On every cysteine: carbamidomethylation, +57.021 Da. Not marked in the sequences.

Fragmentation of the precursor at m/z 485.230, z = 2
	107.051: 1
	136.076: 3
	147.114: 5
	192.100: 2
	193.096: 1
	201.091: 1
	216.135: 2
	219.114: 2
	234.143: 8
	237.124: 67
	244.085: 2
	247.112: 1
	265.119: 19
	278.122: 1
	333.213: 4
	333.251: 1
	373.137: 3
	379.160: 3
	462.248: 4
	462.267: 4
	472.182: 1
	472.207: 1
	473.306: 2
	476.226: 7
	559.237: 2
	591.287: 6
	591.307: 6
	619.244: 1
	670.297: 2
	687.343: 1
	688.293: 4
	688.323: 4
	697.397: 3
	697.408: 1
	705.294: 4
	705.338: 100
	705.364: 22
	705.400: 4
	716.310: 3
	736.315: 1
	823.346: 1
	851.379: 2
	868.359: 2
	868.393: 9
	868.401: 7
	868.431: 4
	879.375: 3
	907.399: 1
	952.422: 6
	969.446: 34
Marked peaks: y1 = 147.114, y2 = 234.143, y3 = 333.213, y4 = 462.248, y5 = 591.307, y6 = 705.338, y7 = 868.401, b2 = 265.119, b3 = 379.160, b6 = 736.315, b7 = 823.346, y2-H2O = 216.135, y6-H2O = 687.343, y6-NH3 = 688.323, y7-NH3 = 851.379, b2-H2O = 247.112, b5-H2O = 619.244, a2 = 237.124, parent-H2O++ = 476.226, parent = 969.446, internal NEE = 373.137, imm Y = 136.076
Call: TYNEEVSK
Posterior probability: 99%
Mods: none
Matched intensity: 75%
Bonds covered: 7 of 7
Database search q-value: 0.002
Stretches of unproven order: none

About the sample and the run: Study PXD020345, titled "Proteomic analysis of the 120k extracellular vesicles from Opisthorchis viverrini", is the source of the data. Sampled organism(s): Opisthorchis viverrini. Experimental condition: material: 120k extracellular vesicles from adult worm excretory/secretory products; medium: RPMI 1640 with 1% glucose; fraction: gel slice 2. Peptides were produced with trypsin as the protease. Instrument | TripleTOF 6600.